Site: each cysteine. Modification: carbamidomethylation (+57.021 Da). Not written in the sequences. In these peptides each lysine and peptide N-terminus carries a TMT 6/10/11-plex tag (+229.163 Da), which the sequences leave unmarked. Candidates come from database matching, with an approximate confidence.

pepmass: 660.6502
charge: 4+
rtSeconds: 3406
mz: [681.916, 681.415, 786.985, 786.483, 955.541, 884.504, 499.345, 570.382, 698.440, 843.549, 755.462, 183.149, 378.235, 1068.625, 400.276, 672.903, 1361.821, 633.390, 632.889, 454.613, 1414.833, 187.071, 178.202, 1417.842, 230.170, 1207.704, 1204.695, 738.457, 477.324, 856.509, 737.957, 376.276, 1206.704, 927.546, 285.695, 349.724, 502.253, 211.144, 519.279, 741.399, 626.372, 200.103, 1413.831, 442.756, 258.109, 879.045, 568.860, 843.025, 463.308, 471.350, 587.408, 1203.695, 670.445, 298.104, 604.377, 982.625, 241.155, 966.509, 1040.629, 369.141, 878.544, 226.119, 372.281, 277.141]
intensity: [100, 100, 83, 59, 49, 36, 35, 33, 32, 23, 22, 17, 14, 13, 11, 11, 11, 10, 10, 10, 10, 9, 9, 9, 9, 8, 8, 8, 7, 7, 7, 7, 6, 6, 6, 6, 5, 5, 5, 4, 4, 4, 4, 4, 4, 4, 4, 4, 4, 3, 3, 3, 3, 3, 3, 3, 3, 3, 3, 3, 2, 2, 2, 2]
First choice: GLVAQGEALPIPGAHRPGLVTK (99%)
Calculated monoisotopic mass: 2638.5688 Da; Error: +1.1 ppm; Neutral mass: 2638.572 Da; Specificity: one end was not made by the enzyme
Assignments: 183.149 (internal-LP-CO); 187.071 (internal-GE); 200.103 (internal-AQ); 211.144 (internal-LP); 226.119 (internal-PGA); 230.170 (tag ion); 258.109 (internal-GEA); 372.281 (a2+); 376.276 (y1+); 400.276 (b2+); 454.613 (y11+++); 471.350 (a3+); 477.324 (y2+); 499.345 (b3+); 519.279 (internal-PGAHR); 568.860 (y8++); 570.382 (b4+); 604.377 (y9++); 632.889 (y10++); 633.390 (y10++ M+1); 670.445 (a5+); 672.903 (y11-NH3++); 681.415 (y11++); 681.916 (y11++ M+1); 698.440 (b5+); 737.957 (y12++); 738.457 (y12++ M+1); 755.462 (b6+); 786.483 (y13++); 786.985 (y13++ M+1); 843.025 (y14++); 843.549 (y6+); 856.509 (a7+); 878.544 (y15++); 879.045 (y15++ M+1); 884.504 (b7+); 927.546 (a8+); 955.541 (b8+); 982.625 (y7-NH3+); 1040.629 (a9+); 1068.625 (b9+); 1361.821 (y11+); 1414.833 (b13-H2O+)

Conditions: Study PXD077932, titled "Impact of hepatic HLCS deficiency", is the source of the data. Taxonomy: Mus musculus. Sample conditions: run type: fraction series; material: liver; genotype: Hlcs floxed; time: 24 h fasted; tmt mix: eGFP-injected control and iCre-injected Hlcs liver knockout; fraction: 11. Proteins were digested with trypsin. Which instrument and fragmentation? Orbitrap Fusion Lumos and HCD.